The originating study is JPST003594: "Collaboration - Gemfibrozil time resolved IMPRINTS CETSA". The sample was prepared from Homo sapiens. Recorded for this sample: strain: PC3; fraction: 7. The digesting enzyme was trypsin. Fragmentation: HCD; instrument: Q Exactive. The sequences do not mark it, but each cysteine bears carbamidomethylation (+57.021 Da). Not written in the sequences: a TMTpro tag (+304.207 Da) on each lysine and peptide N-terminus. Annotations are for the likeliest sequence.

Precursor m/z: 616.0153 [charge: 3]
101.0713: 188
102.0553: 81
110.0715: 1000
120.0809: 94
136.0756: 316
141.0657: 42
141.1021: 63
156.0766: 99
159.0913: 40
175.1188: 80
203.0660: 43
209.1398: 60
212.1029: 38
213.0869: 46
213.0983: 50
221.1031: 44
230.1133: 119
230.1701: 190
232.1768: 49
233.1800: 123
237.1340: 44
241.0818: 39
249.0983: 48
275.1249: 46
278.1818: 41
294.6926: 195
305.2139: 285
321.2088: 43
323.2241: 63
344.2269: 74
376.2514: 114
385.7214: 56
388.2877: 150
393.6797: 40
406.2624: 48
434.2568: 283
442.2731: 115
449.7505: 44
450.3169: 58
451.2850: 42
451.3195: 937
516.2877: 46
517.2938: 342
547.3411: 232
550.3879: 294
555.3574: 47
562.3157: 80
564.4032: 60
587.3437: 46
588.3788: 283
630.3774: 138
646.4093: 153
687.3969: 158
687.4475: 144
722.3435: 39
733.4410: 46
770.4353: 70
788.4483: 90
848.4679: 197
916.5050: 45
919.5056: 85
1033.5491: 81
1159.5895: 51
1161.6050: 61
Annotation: 451.3195 [y1 +K]; 588.3788 [y2 +H]; 294.6926 [y2^2]; 687.4475 [y3 +V]; 344.2269 [y3^2]; 517.2938 [b2 +PD]; 630.3774 [b3 +L]; 687.3969 [b4 +G]; 788.4483 [b5 +T]; 916.5050 [b6 +Q]; 1159.5895 [b8 +EN]; 770.4353 [b5-18]; 209.1398 [int VH-28]; 212.1029 [int TQ-18]; 230.1133 [int TQ]; 237.1340 [int VH]; 101.0713 [Imm-Q]; 102.0553 [Imm-E]; 110.0715 [Imm-H]; 305.2139 [intact tag]
Rank 1: PDLGTQENVHK - almost certain
PTMs: only the fixed ones
Elemental formula: C68[13C]14H134N18[15N]4O25
Theoretical neutral mass: 1845.0242 Da
Mass error: -0.0 ppm
Share of listed intensity explained: 52%
Bonds covered: 8 of 10
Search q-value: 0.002
Protein match: Phosphatidylinositol transfer protein alpha isoform (PITPNA, Q00169)
Residues whose order the peaks leave open: P1-D2, E7-N8